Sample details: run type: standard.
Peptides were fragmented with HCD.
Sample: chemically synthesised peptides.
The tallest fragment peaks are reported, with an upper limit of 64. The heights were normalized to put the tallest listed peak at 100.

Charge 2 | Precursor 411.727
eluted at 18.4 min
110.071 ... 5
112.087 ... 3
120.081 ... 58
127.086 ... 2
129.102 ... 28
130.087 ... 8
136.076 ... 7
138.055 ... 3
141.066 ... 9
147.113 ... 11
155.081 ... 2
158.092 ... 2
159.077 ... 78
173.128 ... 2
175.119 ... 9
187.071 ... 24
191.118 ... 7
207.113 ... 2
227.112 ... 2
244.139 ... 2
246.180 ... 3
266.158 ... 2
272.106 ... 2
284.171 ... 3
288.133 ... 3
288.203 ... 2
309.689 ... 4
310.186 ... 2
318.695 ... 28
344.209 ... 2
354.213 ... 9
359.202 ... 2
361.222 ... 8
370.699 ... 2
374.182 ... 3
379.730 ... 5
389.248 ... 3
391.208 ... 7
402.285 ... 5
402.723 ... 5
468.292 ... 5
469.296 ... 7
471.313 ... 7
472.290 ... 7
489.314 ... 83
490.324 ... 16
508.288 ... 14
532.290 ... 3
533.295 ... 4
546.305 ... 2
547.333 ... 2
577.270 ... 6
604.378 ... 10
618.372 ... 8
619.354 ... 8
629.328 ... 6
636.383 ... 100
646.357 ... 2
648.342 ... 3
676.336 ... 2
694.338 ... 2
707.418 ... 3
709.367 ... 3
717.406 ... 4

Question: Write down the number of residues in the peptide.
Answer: Residue count: 7.

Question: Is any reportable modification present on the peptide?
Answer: No, none.

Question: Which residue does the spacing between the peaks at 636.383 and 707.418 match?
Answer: The residue mass of alanine (A) is 71.037, which matches the gap of 71.035.

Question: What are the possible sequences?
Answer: DAFSRVK [0.99]

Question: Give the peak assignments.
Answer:
- y5, 636.38
- y4, 489.31
- a2, 159.08
- imm. F, 120.08
- y1-H2O, 129.10
- y5++, 318.70
- b2, 187.07
- y1, 147.11
- y6++, 354.21
- y5-NH3, 619.35
- y5-H2O, 618.37
- y1-NH3, 130.09
- int(FSR), 391.21
- y4-NH3, 472.29
- b5, 577.27
- y3, 402.29
- p-H2O++, 402.72
- y5-H2O++, 309.69
- y6, 707.42
- a6, 648.34
- imm. R-NH3, 112.09
- y2, 246.18
- b6, 676.34
- int(SR), 244.14

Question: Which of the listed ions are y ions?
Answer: y1, y2, y3, y4, y5 and y6.

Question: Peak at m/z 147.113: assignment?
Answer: What appears at m/z 147.113 is y1, namely the last residue (K), charge 1+.

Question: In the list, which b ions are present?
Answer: b2, b5 and b6.